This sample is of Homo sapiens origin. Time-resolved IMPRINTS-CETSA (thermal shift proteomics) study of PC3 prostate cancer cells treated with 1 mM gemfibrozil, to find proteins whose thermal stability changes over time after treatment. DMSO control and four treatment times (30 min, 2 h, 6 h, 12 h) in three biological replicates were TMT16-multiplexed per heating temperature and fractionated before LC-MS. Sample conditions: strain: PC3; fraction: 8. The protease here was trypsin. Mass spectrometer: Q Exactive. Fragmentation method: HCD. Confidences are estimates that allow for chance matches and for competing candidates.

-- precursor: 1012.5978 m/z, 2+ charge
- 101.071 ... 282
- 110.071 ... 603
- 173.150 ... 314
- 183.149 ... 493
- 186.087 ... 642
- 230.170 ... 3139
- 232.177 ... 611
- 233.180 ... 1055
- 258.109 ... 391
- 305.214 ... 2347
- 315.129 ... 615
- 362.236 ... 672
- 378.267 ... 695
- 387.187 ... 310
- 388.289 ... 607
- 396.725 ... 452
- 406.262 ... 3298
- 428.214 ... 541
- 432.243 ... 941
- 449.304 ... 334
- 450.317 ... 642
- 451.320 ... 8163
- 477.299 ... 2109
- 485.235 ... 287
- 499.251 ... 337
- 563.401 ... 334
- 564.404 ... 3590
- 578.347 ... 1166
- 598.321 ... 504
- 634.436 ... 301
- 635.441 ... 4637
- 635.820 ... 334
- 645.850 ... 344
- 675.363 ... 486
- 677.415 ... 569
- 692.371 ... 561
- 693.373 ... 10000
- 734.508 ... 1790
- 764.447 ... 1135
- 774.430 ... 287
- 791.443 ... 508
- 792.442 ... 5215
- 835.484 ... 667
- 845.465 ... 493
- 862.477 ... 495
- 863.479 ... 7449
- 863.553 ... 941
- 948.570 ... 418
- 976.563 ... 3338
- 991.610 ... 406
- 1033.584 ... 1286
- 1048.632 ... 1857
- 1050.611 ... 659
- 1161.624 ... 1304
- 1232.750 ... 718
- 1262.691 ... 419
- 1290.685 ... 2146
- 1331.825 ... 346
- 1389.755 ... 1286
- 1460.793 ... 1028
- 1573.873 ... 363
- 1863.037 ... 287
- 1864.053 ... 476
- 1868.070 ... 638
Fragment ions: y1 +K[TMTpro] at 451.32, y2 +I at 564.40, y3 +A at 635.44, y4 +V at 734.51, y5 +E at 863.55, y6 +Q at 991.61, y7 +G at 1048.63, y9 +AL at 1232.75, y10 +V at 1331.83, b1 +[TMTpro]-T at 406.26, b2 +A at 477.30, b3 +T at 578.35, b4 +D at 693.37, b5 +V at 792.44, b6 +A at 863.48, b7 +L at 976.56, b8 +G at 1033.58, b10 +QE at 1290.69, b11 +V at 1389.76, b12 +A at 1460.79, b13 +I at 1573.87, b4-H2O at 675.36, b5-H2O at 774.43, b6-H2O at 845.47, a1 at 378.27, a2 at 449.30, a5 at 764.45, a6 at 835.48, a7 at 948.57, a10 at 1262.69, internal GQ at 186.09, internal QE at 258.11, internal GQE at 315.13, internal ATDV at 387.19, internal LGQE at 428.21, imm Q at 101.07, tag ion at 305.21
Top candidate: [TMTpro]-TATDVALGQEVAIK[TMTpro]
P(correct): 0.99
Next best: none in contention
Formula: C77[13C]14H156N18[15N]4O28 | Mass error: -0.0 ppm | From protein: Serine/threonine-protein kinase PAK 2 (PAK2, Q13177) | Position in protein: 265-278 | Species: Homo sapiens | Peptide ends: one end was not made by the enzyme